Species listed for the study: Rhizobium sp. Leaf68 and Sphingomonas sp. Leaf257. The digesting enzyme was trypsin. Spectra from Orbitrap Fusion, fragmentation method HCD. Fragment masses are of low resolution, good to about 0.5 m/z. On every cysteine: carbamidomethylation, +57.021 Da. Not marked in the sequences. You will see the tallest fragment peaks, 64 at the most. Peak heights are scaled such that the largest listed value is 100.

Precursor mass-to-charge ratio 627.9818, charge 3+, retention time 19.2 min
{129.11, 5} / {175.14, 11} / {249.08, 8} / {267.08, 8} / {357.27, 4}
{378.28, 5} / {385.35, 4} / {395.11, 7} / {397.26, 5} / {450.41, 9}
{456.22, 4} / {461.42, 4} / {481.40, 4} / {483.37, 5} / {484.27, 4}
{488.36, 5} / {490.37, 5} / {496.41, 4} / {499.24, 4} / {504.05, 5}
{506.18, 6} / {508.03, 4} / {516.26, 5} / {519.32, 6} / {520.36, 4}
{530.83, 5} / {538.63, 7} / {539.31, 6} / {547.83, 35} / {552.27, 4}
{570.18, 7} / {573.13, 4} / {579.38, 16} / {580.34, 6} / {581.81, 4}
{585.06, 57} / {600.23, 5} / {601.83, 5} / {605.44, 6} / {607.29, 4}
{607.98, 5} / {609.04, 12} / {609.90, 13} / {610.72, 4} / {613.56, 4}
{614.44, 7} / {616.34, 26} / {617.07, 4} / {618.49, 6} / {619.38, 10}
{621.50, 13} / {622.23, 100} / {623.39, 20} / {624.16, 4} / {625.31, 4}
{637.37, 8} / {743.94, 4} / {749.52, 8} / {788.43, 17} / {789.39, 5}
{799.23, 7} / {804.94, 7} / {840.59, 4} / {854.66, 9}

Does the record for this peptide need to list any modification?
None.

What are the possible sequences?
  EVRHDREGDYHTLVR | confident, 99%

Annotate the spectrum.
{"y1": 175.14, "a3": 357.27, "b3": 385.35, "y4": 488.36, "b9^2+": 547.83, "y14^3+": 585.06, "b5-H2O": 619.38, "p-H2O^3+": 622.23, "b5": 637.37, "y12^2+": 749.52, "y6": 788.43, "y6 isotope": 789.39, "b14^2+": 854.66}

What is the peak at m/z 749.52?
At m/z 749.52 the ion is y12^2+, which denotes the last 12 residues (HDREGDYHTLVR), charge 2+.

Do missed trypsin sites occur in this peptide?
Count: 2. Location: after R3 and R6.